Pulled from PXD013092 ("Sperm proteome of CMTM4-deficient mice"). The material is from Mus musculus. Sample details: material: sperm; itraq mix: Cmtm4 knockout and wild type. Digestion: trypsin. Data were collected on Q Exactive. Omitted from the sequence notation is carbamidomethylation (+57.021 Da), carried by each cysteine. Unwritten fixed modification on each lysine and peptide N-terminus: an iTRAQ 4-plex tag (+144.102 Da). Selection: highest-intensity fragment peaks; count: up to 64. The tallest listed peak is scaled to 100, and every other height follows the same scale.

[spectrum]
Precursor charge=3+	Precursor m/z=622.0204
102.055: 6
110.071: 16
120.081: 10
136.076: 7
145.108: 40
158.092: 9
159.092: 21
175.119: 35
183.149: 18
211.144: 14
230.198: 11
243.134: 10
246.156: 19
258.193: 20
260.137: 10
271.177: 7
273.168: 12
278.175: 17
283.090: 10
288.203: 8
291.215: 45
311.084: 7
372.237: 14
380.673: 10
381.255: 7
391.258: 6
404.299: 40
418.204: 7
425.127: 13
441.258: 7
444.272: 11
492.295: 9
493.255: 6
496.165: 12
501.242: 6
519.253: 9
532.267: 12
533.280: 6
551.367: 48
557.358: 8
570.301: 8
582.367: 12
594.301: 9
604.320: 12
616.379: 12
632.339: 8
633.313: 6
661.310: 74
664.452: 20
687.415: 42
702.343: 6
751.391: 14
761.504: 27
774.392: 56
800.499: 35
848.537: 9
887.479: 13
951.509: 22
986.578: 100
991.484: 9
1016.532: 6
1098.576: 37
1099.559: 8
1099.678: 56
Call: QVCEIIESPLFLK (confidence 0.99)
Modified residues: only the fixed ones
Molecular formula: C80[13C]6H142N18[15N]2O23S
Calculated monoisotopic mass: 1863.0419 Da
Precursor error: -1.4 ppm
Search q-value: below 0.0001
Protein match: COP9 signalosome complex subunit 6 (Cops6, O88545)
Location: 138-150
Organism: Mus musculus
Precursor neutral mass: 1863.039 Da
Residues whose order the peaks leave open: none
Fragment matches: y1 +K 291.215; y2 +L 404.299; y3 +F 551.367; y4 +L 664.452; y5 +P 761.504; y5++ 381.255; y6 +S 848.537; b1 +Q 273.168; b2 +V 372.237; b3 +C 532.267; b4 +E 661.310; b5 +I 774.392; b6 +I 887.479; a4 633.313; E immonium 102.055; F immonium 120.081; intact tag 145.108